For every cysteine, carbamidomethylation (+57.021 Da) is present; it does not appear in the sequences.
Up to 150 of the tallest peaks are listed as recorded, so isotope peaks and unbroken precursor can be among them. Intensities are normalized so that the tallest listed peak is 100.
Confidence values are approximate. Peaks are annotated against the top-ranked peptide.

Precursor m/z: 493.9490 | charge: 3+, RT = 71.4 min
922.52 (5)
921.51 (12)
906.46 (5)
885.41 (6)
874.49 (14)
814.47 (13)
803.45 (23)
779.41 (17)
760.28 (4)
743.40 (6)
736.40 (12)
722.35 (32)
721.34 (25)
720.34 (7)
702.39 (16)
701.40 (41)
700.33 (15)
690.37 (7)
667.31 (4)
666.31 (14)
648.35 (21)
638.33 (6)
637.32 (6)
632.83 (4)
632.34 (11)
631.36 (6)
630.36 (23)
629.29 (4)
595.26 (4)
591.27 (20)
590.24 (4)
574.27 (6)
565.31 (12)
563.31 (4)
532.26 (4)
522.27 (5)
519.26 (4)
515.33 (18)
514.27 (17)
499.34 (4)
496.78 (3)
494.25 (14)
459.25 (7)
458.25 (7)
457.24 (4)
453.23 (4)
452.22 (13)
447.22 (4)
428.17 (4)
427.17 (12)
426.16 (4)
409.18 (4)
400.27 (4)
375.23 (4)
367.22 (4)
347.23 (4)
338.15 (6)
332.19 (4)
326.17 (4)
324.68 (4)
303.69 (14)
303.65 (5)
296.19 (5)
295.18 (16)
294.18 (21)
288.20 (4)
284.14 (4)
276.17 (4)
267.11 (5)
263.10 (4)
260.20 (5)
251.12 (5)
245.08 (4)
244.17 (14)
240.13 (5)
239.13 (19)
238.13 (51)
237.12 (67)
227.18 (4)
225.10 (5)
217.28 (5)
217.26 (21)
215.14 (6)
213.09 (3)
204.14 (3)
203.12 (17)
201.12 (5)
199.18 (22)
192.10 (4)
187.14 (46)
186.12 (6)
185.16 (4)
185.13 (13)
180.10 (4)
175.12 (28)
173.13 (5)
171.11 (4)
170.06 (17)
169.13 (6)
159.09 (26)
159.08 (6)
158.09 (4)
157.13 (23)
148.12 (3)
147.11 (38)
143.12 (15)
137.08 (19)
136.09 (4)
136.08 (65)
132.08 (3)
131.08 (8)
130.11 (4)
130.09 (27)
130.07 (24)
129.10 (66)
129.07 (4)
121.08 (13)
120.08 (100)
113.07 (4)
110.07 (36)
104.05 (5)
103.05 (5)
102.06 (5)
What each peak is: 175.12 -> y1 +R, 288.20 -> y2 +I, 515.33 -> y4 +NI, 630.36 -> y5 +D, 701.40 -> y6 +A, 814.47 -> y7 +I, 225.10 -> b2 +HS, 452.22 -> b5 +GLG, 565.31 -> b6 +L, 158.09 -> y1-NH3, 648.35 -> b7-H2O, 324.68 -> b7-H2O(2+), 110.07 -> imm(H), 453.23 -> b5+i
Proposed peptide: HSGLGLTIADNIIR
Match confidence: 99%
Modified residues: none | Molecular formula: C64H110N20O20 | Theoretical neutral mass: 1478.8205 Da | Precursor mass error: +3.1 ppm | Share of listed intensity explained: 14% | Bond coverage: 9 of 13 | Protein match: histidine kinase (IGS65_004705, A0AAX1K4S1) | Taxon: Streptococcus mutans | Precursor neutral mass: 1478.825 Da | Order not shown by the fragments: H1-S2, G3-G5, N11-I12

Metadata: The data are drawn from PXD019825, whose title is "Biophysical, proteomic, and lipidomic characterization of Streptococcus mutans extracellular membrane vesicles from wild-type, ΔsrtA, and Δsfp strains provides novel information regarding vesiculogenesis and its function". Taxon: Streptococcus mutans serotype C. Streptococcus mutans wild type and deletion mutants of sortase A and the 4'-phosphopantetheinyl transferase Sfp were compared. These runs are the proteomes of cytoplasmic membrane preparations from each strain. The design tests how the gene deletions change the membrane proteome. Conditions of this sample: material: cytoplasmic membrane; medium: Terleckyj defined medium; genotype: wild type. Digest: trypsin. The data come from Q Exactive HF.